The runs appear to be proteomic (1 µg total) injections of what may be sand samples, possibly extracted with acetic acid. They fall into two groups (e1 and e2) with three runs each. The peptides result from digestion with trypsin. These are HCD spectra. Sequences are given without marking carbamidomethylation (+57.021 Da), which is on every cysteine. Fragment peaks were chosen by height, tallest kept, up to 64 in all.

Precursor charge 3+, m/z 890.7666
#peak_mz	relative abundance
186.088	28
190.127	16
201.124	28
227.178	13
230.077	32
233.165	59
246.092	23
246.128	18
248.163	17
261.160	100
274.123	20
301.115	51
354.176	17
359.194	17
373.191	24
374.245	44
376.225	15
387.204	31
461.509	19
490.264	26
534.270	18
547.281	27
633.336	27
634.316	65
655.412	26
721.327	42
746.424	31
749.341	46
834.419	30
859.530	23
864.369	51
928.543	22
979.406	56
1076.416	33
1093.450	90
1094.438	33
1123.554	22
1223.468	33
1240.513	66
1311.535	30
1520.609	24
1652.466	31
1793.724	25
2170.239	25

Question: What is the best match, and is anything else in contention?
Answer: IFLVCLLSIANDAFNDDDSGNQTK (0.99)

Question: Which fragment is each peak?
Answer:
248.16: y2
376.23: y3
490.26: y4
547.28: y5
634.32: y6
749.34: y7
864.37: y8
979.41: y9
1093.45: y10
1240.51: y11
1311.54: y12
261.16: b2
374.25: b3
633.34: b5
746.42: b6
359.19: y3-NH3
1076.42: y10-NH3
1223.47: y11-NH3
1793.72: y17-H2O
928.54: b8-H2O
233.17: a2
186.09: internal-AN
201.12: internal-LS
227.18: internal-LL
230.08: internal-ND
246.13: internal-CL-CO
274.12: internal-CL
301.12: internal-AND
373.19: internal-LVC
387.20: internal-CLL

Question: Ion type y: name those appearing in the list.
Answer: y2, y3, y4, y5, y6, y7, y8, y9, y10, y11 and y12.